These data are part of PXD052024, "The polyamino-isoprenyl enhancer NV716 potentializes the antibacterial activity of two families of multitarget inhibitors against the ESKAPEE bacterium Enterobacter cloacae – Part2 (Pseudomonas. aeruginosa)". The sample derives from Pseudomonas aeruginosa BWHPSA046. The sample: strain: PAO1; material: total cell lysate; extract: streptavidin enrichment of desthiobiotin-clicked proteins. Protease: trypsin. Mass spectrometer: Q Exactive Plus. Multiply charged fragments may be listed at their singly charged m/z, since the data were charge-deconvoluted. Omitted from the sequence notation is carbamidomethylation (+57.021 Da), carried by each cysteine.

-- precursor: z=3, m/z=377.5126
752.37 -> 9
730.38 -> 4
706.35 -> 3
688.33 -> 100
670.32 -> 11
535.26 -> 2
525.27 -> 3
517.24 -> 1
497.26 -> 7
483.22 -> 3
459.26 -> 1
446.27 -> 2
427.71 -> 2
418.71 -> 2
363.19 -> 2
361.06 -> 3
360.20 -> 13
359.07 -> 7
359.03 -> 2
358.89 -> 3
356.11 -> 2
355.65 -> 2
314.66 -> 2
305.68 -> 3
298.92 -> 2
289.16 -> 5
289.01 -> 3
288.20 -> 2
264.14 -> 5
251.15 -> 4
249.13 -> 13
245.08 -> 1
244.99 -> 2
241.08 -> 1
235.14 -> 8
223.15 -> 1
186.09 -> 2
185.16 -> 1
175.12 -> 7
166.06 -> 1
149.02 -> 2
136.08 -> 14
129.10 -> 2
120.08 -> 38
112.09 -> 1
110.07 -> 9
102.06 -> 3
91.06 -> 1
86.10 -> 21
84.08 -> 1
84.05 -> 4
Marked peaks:
mz,ion
84.05,imm. E-H2O
86.10,imm. L/I
102.06,imm. E
110.07,imm. H
112.09,imm. R-NH3
120.08,imm. F
175.12,y1
249.13,y5^2
289.16,y3
305.68,y6^2
360.20,y4
363.19,y7^2
418.71,y8-H2O^2
427.71,y8^2
483.22,y9-H2O^2
497.26,y5
Suggested sequence: FEEDIHAGGR
Confidence: 99%
PTMs: none | Error: +0.6 ppm | Share of listed intensity explained: 39% | Cleavages seen: 7 of 9 | Residues whose order the peaks leave open: F1-E2